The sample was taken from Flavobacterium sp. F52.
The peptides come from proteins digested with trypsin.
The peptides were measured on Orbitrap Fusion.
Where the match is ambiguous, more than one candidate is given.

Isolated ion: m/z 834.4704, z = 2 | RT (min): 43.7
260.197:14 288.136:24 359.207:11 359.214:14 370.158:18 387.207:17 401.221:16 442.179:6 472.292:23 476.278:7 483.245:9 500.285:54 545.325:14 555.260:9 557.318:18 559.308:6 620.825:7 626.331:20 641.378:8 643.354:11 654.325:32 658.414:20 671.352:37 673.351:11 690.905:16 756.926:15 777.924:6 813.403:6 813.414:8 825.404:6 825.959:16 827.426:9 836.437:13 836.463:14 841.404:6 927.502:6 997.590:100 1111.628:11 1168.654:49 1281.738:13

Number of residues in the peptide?
Length: 16 residues.

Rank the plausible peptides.
VGMVLGNPEIIDAVLK, 99%

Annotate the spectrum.
260.20  y2
288.14  b3
359.21  a4
387.21  b4
401.22  internal GMVL
472.29  a5
500.29  b5
545.33  y5
557.32  b6
641.38  y12++
643.35  a7
654.33  b7-NH3
658.41  y6
671.35  b7
690.91  y13++
825.96  parent-NH3++
997.59  y9
1111.63  y10
1168.65  y11
1281.74  y12

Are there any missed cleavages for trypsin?
Count: 0.

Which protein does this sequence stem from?
Aminotransferase (dapL, A0AAC9D416, Flavobacterium anhuiense), residues 246 to 261 (not unique: other genes encoding it, 2).

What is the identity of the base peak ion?
The ion at m/z 997.590 is y9, corresponding to the last 9 residues (PEIIDAVLK), charge 1+.